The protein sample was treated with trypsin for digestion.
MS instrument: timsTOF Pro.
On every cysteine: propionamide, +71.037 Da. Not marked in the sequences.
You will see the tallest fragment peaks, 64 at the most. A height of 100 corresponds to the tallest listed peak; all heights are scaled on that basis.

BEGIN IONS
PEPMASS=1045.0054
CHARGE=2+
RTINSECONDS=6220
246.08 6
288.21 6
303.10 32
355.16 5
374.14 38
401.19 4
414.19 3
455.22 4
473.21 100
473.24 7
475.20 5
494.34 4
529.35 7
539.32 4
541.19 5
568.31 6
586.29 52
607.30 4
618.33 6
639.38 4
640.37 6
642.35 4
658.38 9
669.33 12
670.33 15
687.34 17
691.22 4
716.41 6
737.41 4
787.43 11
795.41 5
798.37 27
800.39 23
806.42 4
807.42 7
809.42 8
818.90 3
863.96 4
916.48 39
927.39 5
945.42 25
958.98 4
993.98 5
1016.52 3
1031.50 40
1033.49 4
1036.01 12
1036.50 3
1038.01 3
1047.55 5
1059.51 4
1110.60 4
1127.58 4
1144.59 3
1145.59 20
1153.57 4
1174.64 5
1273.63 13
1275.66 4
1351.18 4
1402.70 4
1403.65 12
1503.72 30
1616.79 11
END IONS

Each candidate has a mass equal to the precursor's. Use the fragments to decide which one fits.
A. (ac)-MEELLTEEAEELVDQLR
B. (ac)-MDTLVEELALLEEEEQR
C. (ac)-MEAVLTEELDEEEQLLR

Best fit: C
Matched b and y ions per candidate: 2 for A, 0 for B and 16 for C.

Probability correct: 99%
Marked peaks:
288.21 y2
529.35 y4
658.38 y5
787.43 y6
916.48 y7
1031.50 y8
1144.59 y9
1273.63 y10
1503.72 y12
1616.79 y13
303.10 b2
374.14 b3
473.21 b4
586.29 b5
687.34 b6
945.42 b8
640.37 y5-18
1127.58 y9-17
800.39 y13-17^2+
669.33 b6-18
798.37 b7-18
1036.01 precursor-18^2+
1036.50 precursor-17^2+